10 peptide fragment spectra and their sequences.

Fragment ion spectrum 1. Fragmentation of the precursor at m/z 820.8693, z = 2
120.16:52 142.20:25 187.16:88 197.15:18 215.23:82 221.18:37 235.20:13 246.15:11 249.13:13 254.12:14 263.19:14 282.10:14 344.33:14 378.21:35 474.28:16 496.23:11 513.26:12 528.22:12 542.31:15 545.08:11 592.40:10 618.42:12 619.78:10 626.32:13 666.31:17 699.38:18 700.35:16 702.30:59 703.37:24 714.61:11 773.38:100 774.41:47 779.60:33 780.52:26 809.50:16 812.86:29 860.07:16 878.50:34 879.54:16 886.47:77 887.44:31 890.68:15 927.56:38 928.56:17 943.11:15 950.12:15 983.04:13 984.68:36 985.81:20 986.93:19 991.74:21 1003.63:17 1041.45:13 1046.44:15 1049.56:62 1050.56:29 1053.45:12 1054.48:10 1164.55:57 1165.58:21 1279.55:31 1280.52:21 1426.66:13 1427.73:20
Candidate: ITFDDYIAC[+125.0477]C[+125.0477]VK
Probability correct: 0.90
Fragment matches: 120.16 (imm(F)), 187.16 (a(2)), 197.15 (b(2)-H2O), 215.23 (b(2)), 246.15 (y(2)), 344.33 (b(3)-H2O), 474.28 (y(3)), 592.40 (b(5)), 702.30 (y(4)), 703.37 (y(4) M+1), 773.38 (y(5)), 774.41 (y(5) M+1), 886.47 (y(6)), 887.44 (y(6) M+1), 1049.56 (y(7)), 1050.56 (y(7) M+1), 1164.55 (y(8)), 1165.58 (y(8) M+1), 1279.55 (y(9)), 1280.52 (y(9) M+1), 1426.66 (y(10))

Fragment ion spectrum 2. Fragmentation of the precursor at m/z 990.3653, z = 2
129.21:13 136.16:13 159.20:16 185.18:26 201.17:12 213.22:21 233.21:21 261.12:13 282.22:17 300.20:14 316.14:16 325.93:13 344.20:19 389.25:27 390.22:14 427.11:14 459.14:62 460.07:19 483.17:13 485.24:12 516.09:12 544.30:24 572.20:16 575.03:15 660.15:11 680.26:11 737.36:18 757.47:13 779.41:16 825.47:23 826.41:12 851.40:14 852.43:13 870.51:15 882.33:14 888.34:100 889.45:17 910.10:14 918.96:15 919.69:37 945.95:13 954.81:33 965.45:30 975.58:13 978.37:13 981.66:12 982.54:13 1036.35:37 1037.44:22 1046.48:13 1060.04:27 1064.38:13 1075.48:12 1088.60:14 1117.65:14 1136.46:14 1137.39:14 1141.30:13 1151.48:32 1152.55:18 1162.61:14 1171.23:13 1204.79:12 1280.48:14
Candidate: DC[+125.0477]DLQEDAC[+125.0477]YNC[+125.0477]GR
Probability correct: 0.90
Fragment matches: 136.16 (imm(Y)), 316.14 (a(2)), 344.20 (b(2)), 459.14 (b(3)), 460.07 (b(3) M+1), 544.30 (a(4)), 572.20 (b(4)), 737.36 (y(5)), 965.45 (y(6)), 981.66 (p-H2O++), 1036.35 (y(7)), 1037.44 (y(7) M+1), 1151.48 (y(8)), 1152.55 (y(8) M+1), 1280.48 (y(9))

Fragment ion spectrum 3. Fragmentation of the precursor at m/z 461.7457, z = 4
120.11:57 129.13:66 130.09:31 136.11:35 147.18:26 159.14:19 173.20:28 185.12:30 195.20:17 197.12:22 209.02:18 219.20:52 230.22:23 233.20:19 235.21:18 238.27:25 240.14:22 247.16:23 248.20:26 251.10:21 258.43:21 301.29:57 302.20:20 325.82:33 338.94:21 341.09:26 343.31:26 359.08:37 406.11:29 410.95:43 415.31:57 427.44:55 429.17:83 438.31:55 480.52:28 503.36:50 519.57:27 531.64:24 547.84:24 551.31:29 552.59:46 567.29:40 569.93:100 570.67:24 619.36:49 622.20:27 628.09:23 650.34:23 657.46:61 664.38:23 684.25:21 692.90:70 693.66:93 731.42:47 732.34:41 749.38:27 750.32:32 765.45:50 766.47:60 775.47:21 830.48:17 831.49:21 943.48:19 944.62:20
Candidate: HRVQELGHGC[+125.0477]AALVTK
Probability correct: 0.90
Fragment matches: 129.13 (y(1)-H2O), 147.18 (y(1)), 197.12 (b(3)++), 230.22 (y(2)-H2O), 248.20 (y(2)), 325.82 (b(5)++), 410.95 (b(7)++), 569.93 (y(15)+++), 622.20 (b(10)++ or a(5)), 650.34 (b(5)), 657.46 (b(11)++), 692.90 (b(12)++), 749.38 (b(13)++), 830.48 (y(7))

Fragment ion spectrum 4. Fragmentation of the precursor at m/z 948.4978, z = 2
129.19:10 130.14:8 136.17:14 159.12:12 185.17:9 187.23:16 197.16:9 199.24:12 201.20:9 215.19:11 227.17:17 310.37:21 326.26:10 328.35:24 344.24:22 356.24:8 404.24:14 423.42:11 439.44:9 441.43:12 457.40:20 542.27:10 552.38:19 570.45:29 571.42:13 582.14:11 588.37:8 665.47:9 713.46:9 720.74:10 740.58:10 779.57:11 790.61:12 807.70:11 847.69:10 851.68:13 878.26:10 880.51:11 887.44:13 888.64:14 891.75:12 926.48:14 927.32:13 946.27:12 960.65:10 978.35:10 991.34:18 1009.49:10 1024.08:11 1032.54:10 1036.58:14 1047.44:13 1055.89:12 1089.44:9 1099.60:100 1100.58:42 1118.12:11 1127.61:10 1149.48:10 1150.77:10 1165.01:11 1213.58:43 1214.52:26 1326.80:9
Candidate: LITIEINPDC[+125.0477]AAITQR
Probability correct: 0.90
Fragment matches: 199.24 (a(2)), 227.17 (b(2)), 328.35 (b(3)), 404.24 (y(3)), 423.42 (b(4)-H2O), 441.43 (b(4)), 552.38 (b(5)-H2O), 570.45 (b(5)), 571.42 (b(5) M+1), 588.37 (y(5)), 665.47 (b(6)-H2O), 779.57 (b(7)-H2O), 887.44 (y(7)), 1009.49 (b(9)), 1099.60 (y(9)), 1100.58 (y(9) M+1), 1213.58 (y(10)), 1214.52 (y(10) M+1), 1326.80 (y(11))

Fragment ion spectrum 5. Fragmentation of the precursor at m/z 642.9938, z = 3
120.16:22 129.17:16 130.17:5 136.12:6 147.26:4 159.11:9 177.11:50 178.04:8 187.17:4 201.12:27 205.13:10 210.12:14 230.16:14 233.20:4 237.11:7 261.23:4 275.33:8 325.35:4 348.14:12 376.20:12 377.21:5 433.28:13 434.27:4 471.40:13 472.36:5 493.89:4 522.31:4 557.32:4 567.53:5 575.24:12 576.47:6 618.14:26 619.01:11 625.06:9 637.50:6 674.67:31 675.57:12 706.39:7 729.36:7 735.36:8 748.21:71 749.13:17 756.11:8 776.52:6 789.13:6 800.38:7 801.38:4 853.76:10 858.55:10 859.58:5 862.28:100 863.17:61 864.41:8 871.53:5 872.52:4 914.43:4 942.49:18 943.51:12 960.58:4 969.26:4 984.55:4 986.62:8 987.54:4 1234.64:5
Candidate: GFC[+125.0477]FITFKEEEPVKK
Probability correct: 0.90
Fragment matches: 120.16 (imm(F)), 129.17 (y(1)-H2O), 147.26 (y(1)), 177.11 (a(2)), 187.17 (b(2)-H2O), 205.13 (b(2)), 275.33 (y(2)), 433.28 (b(3)), 434.27 (b(3) M+1), 471.40 (y(4)), 472.36 (y(4) M+1), 493.89 (y(8)++), 567.53 (y(9)++), 575.24 (y(13)+++), 618.14 (y(10)++), 674.67 (y(11)++), 748.21 (y(12)++), 776.52 (b(6)-H2O), 858.55 (y(7)), 859.58 (y(7) M+1), 862.28 (y(13)++), 986.62 (y(8)), 987.54 (y(8) M+1), 1234.64 (y(10))

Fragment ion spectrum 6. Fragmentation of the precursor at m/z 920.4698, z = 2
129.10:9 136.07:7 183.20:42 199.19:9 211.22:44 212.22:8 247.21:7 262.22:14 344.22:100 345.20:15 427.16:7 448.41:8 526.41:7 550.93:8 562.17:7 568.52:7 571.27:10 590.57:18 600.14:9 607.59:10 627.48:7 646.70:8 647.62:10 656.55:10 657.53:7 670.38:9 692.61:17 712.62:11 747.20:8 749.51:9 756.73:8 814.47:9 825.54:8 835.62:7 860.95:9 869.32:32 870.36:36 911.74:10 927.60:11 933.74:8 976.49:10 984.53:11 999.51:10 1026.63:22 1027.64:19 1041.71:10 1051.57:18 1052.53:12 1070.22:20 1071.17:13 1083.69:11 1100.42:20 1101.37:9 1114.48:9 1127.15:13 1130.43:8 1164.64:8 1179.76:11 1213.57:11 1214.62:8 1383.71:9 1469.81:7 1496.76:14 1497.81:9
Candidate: RLWDVSC[+125.0477]DLLGLPID
Probability correct: 0.90
Fragment matches: 129.10 (a(1)), 247.21 (y(2)), 344.22 (y(3)), 550.93 (b(8)++), 571.27 (b(4)), 627.48 (y(6)), 670.38 (b(5)), 911.74 (p-H2O++), 1083.69 (y(9)), 1100.42 (b(8)), 1101.37 (b(8) M+1), 1213.57 (b(9)), 1214.62 (b(9) M+1), 1383.71 (b(11)), 1496.76 (b(12)), 1497.81 (b(12) M+1)

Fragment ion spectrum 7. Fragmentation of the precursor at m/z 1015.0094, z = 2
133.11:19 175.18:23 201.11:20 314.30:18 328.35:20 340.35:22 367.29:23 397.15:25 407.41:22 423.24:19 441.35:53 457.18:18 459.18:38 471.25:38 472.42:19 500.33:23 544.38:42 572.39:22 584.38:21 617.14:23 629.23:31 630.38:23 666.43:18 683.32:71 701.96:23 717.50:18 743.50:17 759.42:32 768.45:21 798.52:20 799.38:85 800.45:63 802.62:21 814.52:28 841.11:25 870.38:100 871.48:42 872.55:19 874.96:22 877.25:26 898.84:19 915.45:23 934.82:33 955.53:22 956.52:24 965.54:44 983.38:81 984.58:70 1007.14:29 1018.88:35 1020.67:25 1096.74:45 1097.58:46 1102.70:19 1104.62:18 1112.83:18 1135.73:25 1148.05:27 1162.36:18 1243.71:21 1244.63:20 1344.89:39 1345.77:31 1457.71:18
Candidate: ETC[+125.0477]LITFLLAGIEC[+125.0477]PR
Probability correct: 0.90
Fragment matches: 175.18 (y(1)), 459.18 (b(3)), 500.33 (y(3)), 629.23 (y(4)), 768.45 (b(6)-H2O), 799.38 (y(6)), 870.38 (y(7)), 871.48 (y(7) M+1), 915.45 (b(7)-H2O), 983.38 (y(8)), 1096.74 (y(9)), 1243.71 (y(10)), 1244.63 (y(10) M+1), 1344.89 (y(11)), 1345.77 (y(11) M+1), 1457.71 (y(12))

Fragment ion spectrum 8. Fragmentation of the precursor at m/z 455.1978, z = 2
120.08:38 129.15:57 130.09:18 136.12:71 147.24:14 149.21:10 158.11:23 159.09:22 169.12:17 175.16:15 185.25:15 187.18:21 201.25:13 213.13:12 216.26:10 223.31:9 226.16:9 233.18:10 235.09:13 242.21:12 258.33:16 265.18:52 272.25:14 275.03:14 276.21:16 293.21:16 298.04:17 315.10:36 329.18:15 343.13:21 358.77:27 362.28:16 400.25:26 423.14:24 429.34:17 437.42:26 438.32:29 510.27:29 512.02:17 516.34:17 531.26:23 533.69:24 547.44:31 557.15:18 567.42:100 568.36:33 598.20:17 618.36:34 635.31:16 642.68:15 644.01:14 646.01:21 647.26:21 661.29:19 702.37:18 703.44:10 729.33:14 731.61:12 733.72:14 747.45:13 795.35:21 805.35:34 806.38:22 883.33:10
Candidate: NC[+125.0477]GSFTR
Probability correct: 0.90
Fragment matches: 120.08 (imm(F)), 158.11 (y(1)-NH3), 175.16 (y(1)), 276.21 (y(2)), 315.10 (a(2)), 343.13 (b(2)), 400.25 (b(3)), 423.14 (y(3)), 510.27 (y(4)), 567.42 (y(5)), 568.36 (y(5) M+1), 795.35 (y(6))

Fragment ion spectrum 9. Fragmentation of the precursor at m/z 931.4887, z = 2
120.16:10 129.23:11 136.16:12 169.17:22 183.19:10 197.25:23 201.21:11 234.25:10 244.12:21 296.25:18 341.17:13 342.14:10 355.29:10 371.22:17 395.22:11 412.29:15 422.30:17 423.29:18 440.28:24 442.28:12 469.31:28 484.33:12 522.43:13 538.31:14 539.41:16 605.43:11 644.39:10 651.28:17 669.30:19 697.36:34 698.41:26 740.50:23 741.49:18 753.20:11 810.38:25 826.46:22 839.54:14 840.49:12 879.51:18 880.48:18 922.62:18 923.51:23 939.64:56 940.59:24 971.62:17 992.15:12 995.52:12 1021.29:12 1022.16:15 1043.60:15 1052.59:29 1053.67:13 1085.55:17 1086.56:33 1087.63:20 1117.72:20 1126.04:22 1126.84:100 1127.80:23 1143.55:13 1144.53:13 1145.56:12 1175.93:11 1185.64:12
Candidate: [-17.0265]-QLEDC[+125.0477]LILQTLLHSK
Probability correct: 0.90
Fragment matches: 129.23 (y(1)-H2O), 197.25 (a(2)), 234.25 (y(2)), 371.22 (y(3)), 469.31 (b(4)), 484.33 (y(4)), 669.30 (a(5)), 697.36 (b(5)), 810.38 (b(6)), 826.46 (y(7)), 923.51 (b(7)), 939.64 (y(8)), 940.59 (y(8) M+1), 1052.59 (y(9)), 1053.67 (y(9) M+1)

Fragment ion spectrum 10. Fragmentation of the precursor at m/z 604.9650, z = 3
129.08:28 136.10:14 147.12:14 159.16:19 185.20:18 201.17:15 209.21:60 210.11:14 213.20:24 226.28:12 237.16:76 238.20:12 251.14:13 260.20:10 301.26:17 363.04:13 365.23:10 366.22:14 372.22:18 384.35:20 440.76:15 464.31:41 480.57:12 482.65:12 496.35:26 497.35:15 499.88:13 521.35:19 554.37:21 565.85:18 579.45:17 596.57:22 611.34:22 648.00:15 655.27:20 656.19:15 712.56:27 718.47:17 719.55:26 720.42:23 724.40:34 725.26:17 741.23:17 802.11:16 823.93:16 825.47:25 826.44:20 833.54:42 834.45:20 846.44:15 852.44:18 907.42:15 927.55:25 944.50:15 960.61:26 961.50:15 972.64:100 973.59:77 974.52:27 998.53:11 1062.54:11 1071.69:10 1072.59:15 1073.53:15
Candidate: KPNVGC[+125.0477]QQDSEELLK
Probability correct: 0.90
Fragment matches: 129.08 (y(1)-H2O), 147.12 (y(1)), 209.21 (b(2)-NH3), 226.28 (b(2)), 260.20 (y(2)), 496.35 (b(5)), 718.47 (y(6)), 724.40 (b(6)), 725.26 (b(6) M+1), 833.54 (y(7)), 834.45 (y(7) M+1), 852.44 (b(7))

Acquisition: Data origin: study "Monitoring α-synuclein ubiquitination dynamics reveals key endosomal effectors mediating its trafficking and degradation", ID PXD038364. In terms of species, the sample is from Homo sapiens. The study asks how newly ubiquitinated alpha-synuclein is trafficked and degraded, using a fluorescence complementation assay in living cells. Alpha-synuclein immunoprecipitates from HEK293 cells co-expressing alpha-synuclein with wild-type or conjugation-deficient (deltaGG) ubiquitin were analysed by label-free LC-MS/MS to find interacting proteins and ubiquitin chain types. The digestion used trypsin. Fragment masses are of low resolution, good to about 0.5 m/z.